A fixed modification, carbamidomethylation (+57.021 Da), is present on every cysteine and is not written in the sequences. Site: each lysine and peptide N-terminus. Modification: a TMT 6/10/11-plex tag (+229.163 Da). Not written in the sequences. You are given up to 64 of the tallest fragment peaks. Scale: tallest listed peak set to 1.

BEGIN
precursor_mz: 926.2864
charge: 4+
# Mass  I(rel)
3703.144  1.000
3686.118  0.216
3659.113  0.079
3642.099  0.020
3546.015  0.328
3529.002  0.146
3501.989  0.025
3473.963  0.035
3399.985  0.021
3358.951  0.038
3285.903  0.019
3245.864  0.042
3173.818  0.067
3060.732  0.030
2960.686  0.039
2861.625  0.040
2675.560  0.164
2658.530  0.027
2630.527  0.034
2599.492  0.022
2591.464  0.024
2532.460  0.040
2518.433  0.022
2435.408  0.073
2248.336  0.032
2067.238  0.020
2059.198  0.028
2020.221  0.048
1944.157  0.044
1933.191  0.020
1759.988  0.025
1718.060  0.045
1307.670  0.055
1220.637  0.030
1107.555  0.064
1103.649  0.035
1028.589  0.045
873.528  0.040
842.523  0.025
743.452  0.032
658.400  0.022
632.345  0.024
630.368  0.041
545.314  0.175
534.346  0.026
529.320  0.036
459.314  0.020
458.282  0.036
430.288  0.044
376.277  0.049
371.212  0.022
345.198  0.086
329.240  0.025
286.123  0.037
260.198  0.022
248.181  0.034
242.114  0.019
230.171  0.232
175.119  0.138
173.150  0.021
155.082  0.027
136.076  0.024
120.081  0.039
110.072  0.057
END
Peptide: DIATIVADKCVNPETKRPYTVILIER
Probability correct: 99%
Other candidates: nothing close
Chemical formula: C157[13C]12H284N39[15N]3O47S
Precursor error: +0.2 ppm
Bonds covered: 12 of 25
From protein: Ribosome maturation protein SBDS (SBDS, Q9Y3A5)
Position in protein: 110-135
Taxon: Homo sapiens
Observed mass: 3701.116 Da
Matched peaks: 230.171 cleaved tag, 175.119 y1, 345.198 b1, 3173.818 y23, 1718.060 y12, 1028.589 b8, 1944.157 y14, 430.288 a2, 630.368 b4, 529.320 b3, 458.282 b2, 1103.649 y9, 743.452 b5, 842.523 b6, 136.076 Y immonium, 2599.492 b17, 3285.903 b23

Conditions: The analysed material came from Homo sapiens. Experimental condition: strain: iPSC line with NKX2-1 GFP and SFTPC tdTomato reporters; material: iPSC-derived alveolar epithelial type 2 cells; genotype: doxycycline-inducible KRAS G12D in AAVS1; extract: whole proteome; tmt mix: doxycycline vs vehicle. The protein sample was treated with trypsin for digestion. The measurements were made on Q Exactive HF-X. Fragment peaks have been charge-reduced to 1+ wherever their charge could be determined.